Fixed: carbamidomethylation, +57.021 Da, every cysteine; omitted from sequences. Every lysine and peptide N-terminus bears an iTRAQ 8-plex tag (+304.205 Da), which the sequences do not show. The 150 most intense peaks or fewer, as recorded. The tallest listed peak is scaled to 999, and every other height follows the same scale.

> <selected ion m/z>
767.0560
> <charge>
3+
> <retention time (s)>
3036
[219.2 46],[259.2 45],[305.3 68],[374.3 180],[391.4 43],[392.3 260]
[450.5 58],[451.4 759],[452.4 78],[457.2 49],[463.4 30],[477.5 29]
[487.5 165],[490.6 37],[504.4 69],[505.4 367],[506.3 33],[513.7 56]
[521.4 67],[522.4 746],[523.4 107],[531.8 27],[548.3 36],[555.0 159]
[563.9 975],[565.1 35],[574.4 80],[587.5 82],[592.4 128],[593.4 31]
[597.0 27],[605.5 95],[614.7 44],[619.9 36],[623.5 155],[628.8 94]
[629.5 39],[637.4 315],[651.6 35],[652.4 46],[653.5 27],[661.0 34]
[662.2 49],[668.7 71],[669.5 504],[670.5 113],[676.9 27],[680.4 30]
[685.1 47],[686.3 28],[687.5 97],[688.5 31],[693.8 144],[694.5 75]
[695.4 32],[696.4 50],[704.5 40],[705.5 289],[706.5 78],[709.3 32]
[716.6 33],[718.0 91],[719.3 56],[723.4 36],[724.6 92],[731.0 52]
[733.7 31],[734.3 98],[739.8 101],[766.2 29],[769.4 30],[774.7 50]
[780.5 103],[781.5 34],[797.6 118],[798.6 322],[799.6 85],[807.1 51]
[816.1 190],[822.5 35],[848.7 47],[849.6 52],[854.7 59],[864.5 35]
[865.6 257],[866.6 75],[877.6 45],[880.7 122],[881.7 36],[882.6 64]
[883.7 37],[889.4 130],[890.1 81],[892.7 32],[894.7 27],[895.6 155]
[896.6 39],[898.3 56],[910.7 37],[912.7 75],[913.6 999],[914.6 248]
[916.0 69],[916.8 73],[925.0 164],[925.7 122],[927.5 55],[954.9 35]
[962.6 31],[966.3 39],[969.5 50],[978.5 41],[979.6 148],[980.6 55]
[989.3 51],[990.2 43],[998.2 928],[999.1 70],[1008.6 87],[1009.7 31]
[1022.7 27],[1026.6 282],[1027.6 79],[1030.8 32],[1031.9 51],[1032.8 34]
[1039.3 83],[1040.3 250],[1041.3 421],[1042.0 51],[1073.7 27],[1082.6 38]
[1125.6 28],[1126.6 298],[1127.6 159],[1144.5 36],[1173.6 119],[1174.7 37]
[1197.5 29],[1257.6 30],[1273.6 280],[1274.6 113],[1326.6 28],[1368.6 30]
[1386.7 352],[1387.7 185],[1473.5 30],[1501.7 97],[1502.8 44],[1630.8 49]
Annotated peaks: 451.4 (y1 +K); 522.4 (y2 +A); 669.5 (y3 +M[Oxidation]); 798.6 (y4 +E); 913.6 (y5 +D); 1026.6 (y6 +L); 1173.6 (y7 +F); 587.5 (y7^2+); 661.0 (y8^2+ +M[Oxidation]); 718.0 (y9^2+ +N); 392.3 (b1 +S); 505.4 (b2 +L); 592.4 (b3 +S); 705.5 (b4 +L); 865.6 (b5 +C); 979.6 (b6 +N); 1126.6 (b7 +M[Oxidation]); 563.9 (b7^2+); 1273.6 (b8 +F); 637.4 (b8^2+); 1386.7 (b9 +L); 693.8 (b9^2+); 1501.7 (b10 +D); 1630.8 (b11 +E); 816.1 (b11^2+); 925.0 (b13^2+ +M[Oxidation]A); 504.4 (y2-H2O); 780.5 (y4-H2O); 895.6 (y5-H2O); 1008.6 (y6-H2O); 487.5 (b2-H2O); 574.4 (b3-H2O); 687.5 (b4-H2O); 962.6 (b6-NH3); 555.0 (b7-H2O^2+); 880.7 (b12-H2O^2+); 477.5 (a2); 452.4 (y1 isotope); 506.3 (b2 isotope); 523.4 (y2 isotope); 593.4 (b3 isotope); 670.5 (y3 isotope); 688.5 (b4-H2O isotope); 706.5 (b4 isotope); 799.6 (y4 isotope); 866.6 (b5 isotope); 914.6 (y5 isotope); 980.6 (b6 isotope); 1009.7 (y6-H2O isotope); 1027.6 (y6 isotope); 1127.6 (b7 isotope); 1174.7 (y7 isotope); 1274.6 (b8 isotope); 1387.7 (b9 isotope); 1502.8 (b10 isotope)
Likeliest peptide: SLSLCNM[Oxidation]FLDEM[Oxidation]AK
Estimated confidence: 99%
Mods: oxidation on M7 and oxidation on M12
Formula: C84[13C]14H163N23[15N]2O31S3
Calculated mass: 2298.1519 Da
Mass error: -2.5 ppm
Intensity explained: 63%
Bonds covered: 13 of 13
Protein: Nck-associated protein 1 (Nckap1, P55161)
Location: 595-608
Order not shown by the fragments: none

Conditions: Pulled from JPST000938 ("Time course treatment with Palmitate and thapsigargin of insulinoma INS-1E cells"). Species sampled: Rattus rattus. The sample: material: INS-1E insulinoma cells; strain: INS-1E. Enzyme used for proteolysis: trypsin. For these measurements the instrument was LTQ Orbitrap Velos and fragmentation was done by CID. Expect fragment mass errors of up to 0.5 m/z.